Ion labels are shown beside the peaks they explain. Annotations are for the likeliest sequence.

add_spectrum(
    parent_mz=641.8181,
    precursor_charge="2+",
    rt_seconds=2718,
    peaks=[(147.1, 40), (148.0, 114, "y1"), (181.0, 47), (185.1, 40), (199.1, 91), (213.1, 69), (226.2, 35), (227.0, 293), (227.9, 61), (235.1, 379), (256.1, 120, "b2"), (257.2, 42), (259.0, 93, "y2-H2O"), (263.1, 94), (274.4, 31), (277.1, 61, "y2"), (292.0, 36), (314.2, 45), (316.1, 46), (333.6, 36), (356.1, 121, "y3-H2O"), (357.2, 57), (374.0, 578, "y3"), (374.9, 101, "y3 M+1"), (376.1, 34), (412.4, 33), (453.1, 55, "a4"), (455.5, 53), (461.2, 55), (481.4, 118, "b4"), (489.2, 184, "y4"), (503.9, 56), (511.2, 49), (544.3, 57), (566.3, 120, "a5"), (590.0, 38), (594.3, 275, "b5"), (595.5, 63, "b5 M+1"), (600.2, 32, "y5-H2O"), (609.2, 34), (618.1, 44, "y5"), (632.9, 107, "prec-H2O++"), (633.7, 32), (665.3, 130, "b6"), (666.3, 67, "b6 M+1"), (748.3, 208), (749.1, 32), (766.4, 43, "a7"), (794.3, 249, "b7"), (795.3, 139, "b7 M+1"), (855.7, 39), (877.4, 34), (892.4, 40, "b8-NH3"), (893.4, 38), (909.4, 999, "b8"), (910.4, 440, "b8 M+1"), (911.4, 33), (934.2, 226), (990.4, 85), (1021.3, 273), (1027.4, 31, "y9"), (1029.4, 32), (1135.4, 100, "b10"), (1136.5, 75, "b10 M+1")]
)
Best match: RVPQIAEDPEE
Chance of being right: 99%
Elemental formula: C54H87N15O21
Calculated mass: 1281.6201 Da
Cleavages seen: 8 of 10
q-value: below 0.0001
Source protein: RNA-binding protein KhpB (khpB, D6GT10)
Residues: 212-222
Taxon: Filifactor alocis
Order not shown by the fragments: R1-V2, P3-Q4

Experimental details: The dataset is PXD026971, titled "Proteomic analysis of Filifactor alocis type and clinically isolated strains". The sample analysed here came from Filifactor alocis. Recorded for this sample: material: cells; medium: fastidious anaerobe agar; time: 3 days; extract: tryptic digest (PreOmics iST). Digestion of the proteins employed trypsin. Note that the data were acquired on Orbitrap Fusion with HCD fragmentation. Fragments were measured at unit resolution, so match them within 0.5 m/z.